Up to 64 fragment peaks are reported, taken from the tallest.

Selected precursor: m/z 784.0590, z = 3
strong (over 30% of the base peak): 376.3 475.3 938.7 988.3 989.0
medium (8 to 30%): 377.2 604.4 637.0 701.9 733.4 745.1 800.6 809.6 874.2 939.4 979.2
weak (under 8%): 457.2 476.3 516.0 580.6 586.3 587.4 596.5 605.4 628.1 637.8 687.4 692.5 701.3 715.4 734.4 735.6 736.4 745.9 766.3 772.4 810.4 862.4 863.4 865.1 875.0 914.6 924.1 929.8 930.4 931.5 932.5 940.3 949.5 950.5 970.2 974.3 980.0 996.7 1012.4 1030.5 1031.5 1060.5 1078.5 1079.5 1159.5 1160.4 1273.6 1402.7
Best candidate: EGRPSGEAFVELESEEEVK(tmt)
Estimated confidence: 99%
Modified residues: a TMT 6/10/11-plex tag on K19
Chemical formula: C98[13C]4H161N24[15N]O38
Monoisotopic mass: 2349.1539 Da
Precursor error: +0.5 ppm
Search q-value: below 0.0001
From protein: Heterogeneous nuclear ribonucleoprotein H2 (HNRNPH2, P55795)
Position in protein: 50-68
Observed mass: 2349.155 Da
Ion assignments:
- 376.3: y1
- 475.3: y2
- 604.4: y3
- 733.4: y4
- 862.4: y5
- 949.5: y6
- 1078.5: y7
- 1030.5: b10
- 1159.5: b11
- 637.0: b12²⁺
- 745.1: b14²⁺
- 809.6: b15²⁺
- 874.2: b16²⁺
- 938.7: b17²⁺
- 988.3: b18²⁺
- 766.3: b8-H2O
- 1012.4: b10-H2O
- 800.6: b15-H2O²⁺
- 979.2: b18-H2O²⁺
- 377.2: y1 iso1
- 476.3: y2 iso1
- 605.4: y3 iso1
- 734.4: y4 iso1
- 863.4: y5 iso1
- 950.5: y6 iso1
- 1031.5: b10 iso1
- 1079.5: y7 iso1

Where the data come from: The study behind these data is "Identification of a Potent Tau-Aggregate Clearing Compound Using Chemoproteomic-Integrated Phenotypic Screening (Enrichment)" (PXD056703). Material from Homo sapiens was analysed. Recorded for this sample: strain: SH-SY5Y; material: cell lysate; extract: streptavidin enrichment of probe-labelled proteins. Digestion protease: trypsin. The mass spectrometer used was Orbitrap Fusion Lumos, with CID as the fragmentation method. Low-resolution MS/MS; allow 0.5 m/z on fragment masses.